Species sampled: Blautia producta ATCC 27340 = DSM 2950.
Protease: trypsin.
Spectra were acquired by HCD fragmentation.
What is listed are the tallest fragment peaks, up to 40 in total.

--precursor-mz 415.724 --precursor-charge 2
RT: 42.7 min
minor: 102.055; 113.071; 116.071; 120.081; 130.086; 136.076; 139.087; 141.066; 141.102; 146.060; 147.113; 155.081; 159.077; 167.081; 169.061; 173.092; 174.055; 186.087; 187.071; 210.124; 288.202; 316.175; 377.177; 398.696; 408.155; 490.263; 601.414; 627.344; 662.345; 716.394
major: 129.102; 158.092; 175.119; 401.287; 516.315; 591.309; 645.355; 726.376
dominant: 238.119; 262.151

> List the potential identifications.
1. NAEDLIR [99%]

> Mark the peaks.
y5 = 645.355 | y4 = 516.315 | y1 = 175.119 | a2 = 158.092 | y3 = 401.287 | y2 = 288.202 | y6 = 716.394 | immonium E = 102.055 | y5-H2O = 627.344 | b2-NH3 = 169.061 | b2 = 186.087

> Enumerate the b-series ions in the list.
b2.

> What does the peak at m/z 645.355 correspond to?
The peak at m/z 645.355 is the ion y5, which here means the last 5 residues (EDLIR), charge 1+.

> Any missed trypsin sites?
Count: 0.

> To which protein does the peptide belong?
Ferritin (GXM18_18780, A0ABX6JB43), residues 133 to 139.